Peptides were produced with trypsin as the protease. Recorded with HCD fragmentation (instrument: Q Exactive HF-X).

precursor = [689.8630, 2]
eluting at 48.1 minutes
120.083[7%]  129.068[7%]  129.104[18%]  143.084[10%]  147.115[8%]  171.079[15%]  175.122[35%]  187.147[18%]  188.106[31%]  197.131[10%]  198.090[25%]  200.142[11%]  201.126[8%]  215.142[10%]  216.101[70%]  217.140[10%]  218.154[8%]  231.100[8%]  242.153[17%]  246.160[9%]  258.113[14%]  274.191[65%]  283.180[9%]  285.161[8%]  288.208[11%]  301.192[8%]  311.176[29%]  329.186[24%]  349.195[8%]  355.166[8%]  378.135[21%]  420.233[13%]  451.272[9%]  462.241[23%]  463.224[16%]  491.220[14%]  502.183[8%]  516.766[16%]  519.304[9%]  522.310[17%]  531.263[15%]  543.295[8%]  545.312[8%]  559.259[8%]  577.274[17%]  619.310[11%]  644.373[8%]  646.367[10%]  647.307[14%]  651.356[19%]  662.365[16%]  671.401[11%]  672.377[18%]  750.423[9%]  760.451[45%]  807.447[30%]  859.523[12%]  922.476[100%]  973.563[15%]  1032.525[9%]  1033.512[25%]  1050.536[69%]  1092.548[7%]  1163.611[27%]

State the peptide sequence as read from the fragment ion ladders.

Precursor m/z = 689.8630, charge = 2+, neutral mass = 1377.711 Da.

y series, read from the C-terminus, beginning at water plus a proton (19.018):
y1 175.122: +156.104 = R
y2 288.208: +113.086 = L/I
y3 451.272: +163.064 = Y
y4 522.310: +71.038 = A
y5 651.356: +129.046 = E
y6 750.423: +99.067 = V
y7 807.447: +57.024 = G
y8 922.476: +115.029 = perhaps D
y9 1050.536: +128.060 = Q
y10 1163.611: +113.075 = L/I
Final y -> MH+: 215.11 = perhaps K + S, or N + T, or Q + S (order unknown)

b ions, from the N-terminus, starting at a proton (1.007):
b2 216.101: +215.094 = perhaps N + T, or Q + S (order unknown)
b3 329.186: +113.085 = L/I

Together the steps give [215.094]LQ[115.029]GVEAYLR, with each open stretch written as its mass. Leu and Ile weigh the same, so both are written L.

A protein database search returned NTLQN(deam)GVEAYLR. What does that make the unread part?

NT weighs 215.091, for the gap of 215.094.
N(deam) weighs 115.027, for the gap of 115.029.
The peptide's calculated mass is 1377.689 Da.

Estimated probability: 99%
Fragment ions: {"y1": 175.122, "y2": 288.208, "y3": 451.272, "y4": 522.310, "y5": 651.356, "y6": 750.423, "y7": 807.447, "y8": 922.476, "y9": 1050.536, "y10": 1163.611, "b2": 216.101, "b3": 329.186, "y9-H2O": 1032.525, "y9-NH3": 1033.512, "y9-H2O^2+": 516.766, "b2-H2O": 198.090, "b3-H2O": 311.176, "a2": 188.106, "a3": 301.192, "int(TL-CO)": 187.147, "int(TL-H2O)": 197.131, "int(TL)": 215.142, "int(LQ)": 242.153, "int(VEAY)": 463.224}